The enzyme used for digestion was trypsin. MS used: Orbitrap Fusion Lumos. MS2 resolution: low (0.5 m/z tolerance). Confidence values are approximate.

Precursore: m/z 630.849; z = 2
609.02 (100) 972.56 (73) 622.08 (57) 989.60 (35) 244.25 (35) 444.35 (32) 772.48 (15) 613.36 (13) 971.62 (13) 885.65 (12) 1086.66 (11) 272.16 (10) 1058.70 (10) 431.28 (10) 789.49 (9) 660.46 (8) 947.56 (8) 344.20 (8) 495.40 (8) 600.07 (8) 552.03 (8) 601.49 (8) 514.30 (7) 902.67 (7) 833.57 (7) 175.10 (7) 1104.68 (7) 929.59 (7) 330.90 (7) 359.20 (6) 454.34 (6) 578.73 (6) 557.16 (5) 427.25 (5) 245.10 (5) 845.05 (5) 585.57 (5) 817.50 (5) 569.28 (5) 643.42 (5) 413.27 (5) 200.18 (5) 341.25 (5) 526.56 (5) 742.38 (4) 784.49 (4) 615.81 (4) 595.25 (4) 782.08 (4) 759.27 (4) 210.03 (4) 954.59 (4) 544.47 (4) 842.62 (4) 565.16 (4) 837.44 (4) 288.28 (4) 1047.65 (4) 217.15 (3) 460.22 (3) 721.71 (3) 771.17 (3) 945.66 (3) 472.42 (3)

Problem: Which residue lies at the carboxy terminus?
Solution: Arginine, symbol R.

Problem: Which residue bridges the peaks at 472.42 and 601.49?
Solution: Delta = 129.07; match: glutamate (E) (residue mass 129.04).

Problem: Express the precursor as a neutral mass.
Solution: The value is 1259.683 Da, the product of (m/z − 1.00728) and 2.

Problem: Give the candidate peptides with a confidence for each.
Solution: (cam)-TISIETDRLR
Estimated confidence: fairly confident, 85%

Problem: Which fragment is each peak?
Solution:
- y(1), 175.10
- y(2), 288.28
- y(3), 444.35
- y(5), 660.46
- y(5) 2+, 330.90
- y(6), 789.49
- y(7), 902.67
- y(8), 989.60
- y(8) 2+, 495.40
- y(9) 2+, 552.03
- b(2), 272.16
- b(3), 359.20
- b(4), 472.42
- b(5), 601.49
- b(7), 817.50
- b(9), 1086.66
- y(3)-NH3, 427.25
- y(5)-NH3, 643.42
- y(6)-NH3, 772.48
- y(7)-NH3, 885.65
- y(8)-H2O, 971.62
- y(8)-NH3, 972.56
- b(3)-H2O, 341.25
- b(4)-H2O, 454.34
- a(2), 244.25
- a(9), 1058.70
- prec-H2O 2+, 622.08

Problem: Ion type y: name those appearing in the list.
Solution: y1, y2, y3, y5, y6, y7, y8 and y9.

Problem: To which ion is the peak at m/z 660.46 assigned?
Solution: The ion y(5) accounts for m/z 660.46: the last 5 residues (TDRLR), charge 1+.

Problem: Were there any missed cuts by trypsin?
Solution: Total missed: 1 (after R8).

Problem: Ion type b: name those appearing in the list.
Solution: b2, b3, b4, b5, b7 and b9.